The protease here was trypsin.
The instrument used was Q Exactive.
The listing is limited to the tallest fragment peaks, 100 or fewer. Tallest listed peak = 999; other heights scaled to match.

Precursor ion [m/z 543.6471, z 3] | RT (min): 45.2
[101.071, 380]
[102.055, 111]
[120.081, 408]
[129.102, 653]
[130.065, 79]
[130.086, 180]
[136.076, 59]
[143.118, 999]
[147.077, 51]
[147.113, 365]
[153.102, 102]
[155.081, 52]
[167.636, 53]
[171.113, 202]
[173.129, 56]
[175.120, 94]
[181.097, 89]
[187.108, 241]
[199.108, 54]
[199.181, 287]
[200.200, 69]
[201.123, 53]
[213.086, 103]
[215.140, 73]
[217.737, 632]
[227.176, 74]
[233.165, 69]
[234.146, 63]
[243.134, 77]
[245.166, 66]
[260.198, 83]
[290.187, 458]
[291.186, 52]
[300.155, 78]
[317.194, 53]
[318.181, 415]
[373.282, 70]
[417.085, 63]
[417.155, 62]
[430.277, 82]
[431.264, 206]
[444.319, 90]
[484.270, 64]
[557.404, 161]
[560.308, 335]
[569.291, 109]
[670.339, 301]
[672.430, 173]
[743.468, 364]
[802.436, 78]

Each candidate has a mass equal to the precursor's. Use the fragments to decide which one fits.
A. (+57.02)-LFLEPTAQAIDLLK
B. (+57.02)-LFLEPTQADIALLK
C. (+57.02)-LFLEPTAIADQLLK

(+57.02)-LFLEPTQADIALLK (B).

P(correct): 90%
Labelled peaks:
imm(Q): 101.07
imm(E): 102.06
imm(F): 120.08
y1-H2O: 129.10
y1-NH3: 130.09
a1: 143.12
y1: 147.11
b1: 171.11
PT-H2O internal: 181.10
PT internal: 199.11
LL-CO internal: 199.18
LE-CO internal: 215.14
LL internal: 227.18
LE internal: 243.13
y2: 260.20
a2: 290.19
ADI internal: 300.16
b2: 318.18
y3: 373.28
b3: 431.26
y4: 444.32
y5: 557.40
b4: 560.31
y6: 672.43
y7: 743.47